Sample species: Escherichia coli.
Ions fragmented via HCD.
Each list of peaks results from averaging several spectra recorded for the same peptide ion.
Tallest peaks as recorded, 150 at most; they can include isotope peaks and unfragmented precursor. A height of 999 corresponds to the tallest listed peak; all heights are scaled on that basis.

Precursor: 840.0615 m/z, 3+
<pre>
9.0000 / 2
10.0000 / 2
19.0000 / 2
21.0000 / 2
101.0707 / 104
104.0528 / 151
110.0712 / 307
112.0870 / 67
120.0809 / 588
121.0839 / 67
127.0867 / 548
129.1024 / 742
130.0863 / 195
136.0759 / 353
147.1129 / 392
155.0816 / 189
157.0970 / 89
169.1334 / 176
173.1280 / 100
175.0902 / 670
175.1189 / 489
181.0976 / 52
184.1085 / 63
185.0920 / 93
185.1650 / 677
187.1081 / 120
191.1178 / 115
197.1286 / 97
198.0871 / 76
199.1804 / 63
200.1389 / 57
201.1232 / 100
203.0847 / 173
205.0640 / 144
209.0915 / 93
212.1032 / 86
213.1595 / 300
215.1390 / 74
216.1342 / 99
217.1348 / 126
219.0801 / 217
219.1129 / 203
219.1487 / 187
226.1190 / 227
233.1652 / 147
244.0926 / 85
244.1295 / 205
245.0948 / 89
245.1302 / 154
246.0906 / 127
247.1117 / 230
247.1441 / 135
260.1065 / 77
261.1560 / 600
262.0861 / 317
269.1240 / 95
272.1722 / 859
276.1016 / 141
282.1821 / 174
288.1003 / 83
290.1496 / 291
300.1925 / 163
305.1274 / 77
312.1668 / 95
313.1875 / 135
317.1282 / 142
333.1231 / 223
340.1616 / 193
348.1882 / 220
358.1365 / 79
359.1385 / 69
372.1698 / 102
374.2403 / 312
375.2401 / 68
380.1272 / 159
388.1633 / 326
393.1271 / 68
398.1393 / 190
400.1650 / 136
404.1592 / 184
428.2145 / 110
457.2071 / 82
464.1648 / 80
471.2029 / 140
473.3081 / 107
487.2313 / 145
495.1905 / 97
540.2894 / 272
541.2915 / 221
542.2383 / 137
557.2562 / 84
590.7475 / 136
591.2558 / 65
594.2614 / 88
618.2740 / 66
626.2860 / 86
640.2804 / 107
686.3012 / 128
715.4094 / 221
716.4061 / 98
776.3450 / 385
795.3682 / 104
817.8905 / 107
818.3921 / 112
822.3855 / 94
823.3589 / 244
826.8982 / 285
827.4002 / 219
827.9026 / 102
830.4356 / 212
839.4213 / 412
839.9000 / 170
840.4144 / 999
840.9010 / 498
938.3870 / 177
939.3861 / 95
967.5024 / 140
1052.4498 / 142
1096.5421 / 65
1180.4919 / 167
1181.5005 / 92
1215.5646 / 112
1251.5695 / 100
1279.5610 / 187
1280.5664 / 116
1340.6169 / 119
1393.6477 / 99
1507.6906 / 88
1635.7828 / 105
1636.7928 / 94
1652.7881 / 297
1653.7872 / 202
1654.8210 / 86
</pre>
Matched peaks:
101.0707  imm(Q)
104.0528  imm(M)
110.0712  imm(H)
120.0809  imm(F)
121.0839  imm(F) isotope
129.1024  y1-H2O
130.0863  y1-NH3
147.1129  y1
175.0902  a2
203.0847  b2
244.1295  y2-NH3
246.0906  int(MGG)
260.1065  b3
261.1560  y2
262.0861  int(GGM(+15.99))
276.1016  int(GM(+15.99)A)
290.1496  int(AAF)
313.1875  int(PSK)
317.1282  b4
333.1231  int(GGM(+15.99)A)
358.1365  int(N(+0.98)NQ)
374.2403  y3
375.2401  y3 isotope
393.1271  int(MGGM(+15.99))
400.1650  b5-CH4SO
428.2145  int(PSKD)
457.2071  int(N(+0.98)NQV)
464.1648  b5
471.2029  b6-CH4SO
473.3081  y4
495.1905  int(HN(+0.98)NQ)
542.2383  b7-CH4SO
557.2562  int(PSKDE)
686.3012  int(PSKDEE)
715.4094  y6
716.4061  y6 isotope
776.3450  b15^2+
817.8905  y14-H2O^2+
818.3921  y14-H2O^2+ isotope
826.8982  y14^2+
827.4002  y14^2+ isotope
827.9026  y14^2+ 2nd isotope
830.4356  y7
967.5024  y8
1096.5421  y9
1215.5646  y22-NH3^2+
1340.6169  y11
1652.7881  y14
1653.7872  y14 isotope
Top hit: AMGGM(+15.99)AAFIPSKDEEHN(+0.98)NQVLNK [about even] or AM(+15.99)GGMAAFIPSKDEEHN(+0.98)NQVLNK [about even]
Taxon: Escherichia coli